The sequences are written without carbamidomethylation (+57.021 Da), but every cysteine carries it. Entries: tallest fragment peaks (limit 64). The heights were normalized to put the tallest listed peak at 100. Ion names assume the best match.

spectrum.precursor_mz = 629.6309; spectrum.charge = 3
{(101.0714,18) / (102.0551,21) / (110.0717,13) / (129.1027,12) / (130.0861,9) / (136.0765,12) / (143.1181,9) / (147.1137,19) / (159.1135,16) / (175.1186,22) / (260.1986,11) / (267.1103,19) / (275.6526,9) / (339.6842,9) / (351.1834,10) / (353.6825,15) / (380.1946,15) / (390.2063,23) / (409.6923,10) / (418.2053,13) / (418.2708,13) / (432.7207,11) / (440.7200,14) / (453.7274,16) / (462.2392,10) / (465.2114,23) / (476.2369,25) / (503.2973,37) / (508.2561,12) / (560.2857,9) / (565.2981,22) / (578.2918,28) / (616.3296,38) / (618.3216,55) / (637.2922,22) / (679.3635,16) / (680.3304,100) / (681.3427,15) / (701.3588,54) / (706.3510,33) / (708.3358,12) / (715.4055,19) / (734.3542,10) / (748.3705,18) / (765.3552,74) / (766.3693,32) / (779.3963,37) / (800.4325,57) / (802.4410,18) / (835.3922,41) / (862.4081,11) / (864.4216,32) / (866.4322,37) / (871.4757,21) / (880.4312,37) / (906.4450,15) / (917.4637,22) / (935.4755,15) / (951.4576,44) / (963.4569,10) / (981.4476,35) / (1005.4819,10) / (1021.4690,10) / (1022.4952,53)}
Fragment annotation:
m/z 680.3304: y6+
m/z 835.3922: b7+
m/z 616.3296: y6-CH4SO+
m/z 779.3963: y7+
m/z 866.4322: y8+
m/z 981.4476: y9+
m/z 706.3510: b6+
m/z 578.2918: b5+
m/z 390.2063: y7++
m/z 465.2114: b4+
m/z 917.4637: y9-CH4SO+
m/z 565.2981: y5+
m/z 102.0551: imm. E
m/z 147.1137: y1+
m/z 715.4055: y7-CH4SO+
m/z 101.0714: imm. Q
m/z 453.7274: b8++
m/z 906.4450: b8+
m/z 380.1946: internal HEI
m/z 353.6825: b6++
m/z 418.2053: b7++
m/z 418.2708: y4+
m/z 110.0717: imm. H
m/z 129.1027: y1-H2O+
m/z 508.2561: internal HEIQ
m/z 260.1986: y2+
m/z 409.6923: b7-NH3++
m/z 963.4569: y9-H2O+
m/z 734.3542: internal PHEIQE
m/z 1021.4690: b9+
m/z 560.2857: b5-H2O+
m/z 130.0861: y1-NH3+
Top hit: TPHEIQEAN[Deamidated]SVDM[Oxidation]SALK 99%
Modifications: deamidation on N9 and oxidation on M13; Molecular formula: C78H127N21O31S; Monoisotopic mass: 1885.8728 Da; Precursor error: -1.0 ppm; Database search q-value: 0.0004; Taxon: Saccharomyces cerevisiae

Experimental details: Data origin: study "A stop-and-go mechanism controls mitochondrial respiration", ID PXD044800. The analysed material came from Saccharomyces cerevisiae. Conditions of this sample: material: mitochondria. Protease for the digest: trypsin. The instrument was Orbitrap Exploris 480.